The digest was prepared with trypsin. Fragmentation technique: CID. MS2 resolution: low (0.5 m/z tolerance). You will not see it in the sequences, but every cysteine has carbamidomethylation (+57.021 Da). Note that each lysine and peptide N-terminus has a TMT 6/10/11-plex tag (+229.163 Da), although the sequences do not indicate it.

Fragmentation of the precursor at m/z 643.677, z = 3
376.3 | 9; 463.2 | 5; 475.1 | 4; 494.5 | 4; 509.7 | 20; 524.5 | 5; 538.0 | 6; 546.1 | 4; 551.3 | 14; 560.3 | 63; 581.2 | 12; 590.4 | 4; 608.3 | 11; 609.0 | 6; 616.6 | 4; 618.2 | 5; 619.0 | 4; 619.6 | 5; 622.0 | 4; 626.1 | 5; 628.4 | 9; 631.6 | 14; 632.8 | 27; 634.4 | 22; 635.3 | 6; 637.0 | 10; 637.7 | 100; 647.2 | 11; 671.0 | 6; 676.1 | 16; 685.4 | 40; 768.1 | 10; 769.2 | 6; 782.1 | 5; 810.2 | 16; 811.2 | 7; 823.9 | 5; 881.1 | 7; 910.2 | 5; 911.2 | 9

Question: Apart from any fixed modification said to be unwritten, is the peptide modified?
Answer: No modification to report.

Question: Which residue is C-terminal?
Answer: Lysine, K.

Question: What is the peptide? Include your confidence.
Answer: FFDEIHTYSPSK
ID confidence: firm

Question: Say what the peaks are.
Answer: 376.3 = y1 | 463.2 = y2 | 647.2 = y4 | 810.2 = y5 | 911.2 = y6 | 524.5 = y7^2 | 581.2 = y8^2 | 768.1 = b4 | 881.1 = b5 | 509.7 = b6^2 | 685.4 = b9^2 | 551.3 = b7-18^2 | 632.8 = b8-18^2 | 676.1 = b9-18^2 | 560.3 = y3 or b7^2 | 637.7 = precursor-18^3 | 769.2 = b4 13C | 811.2 = y5 13C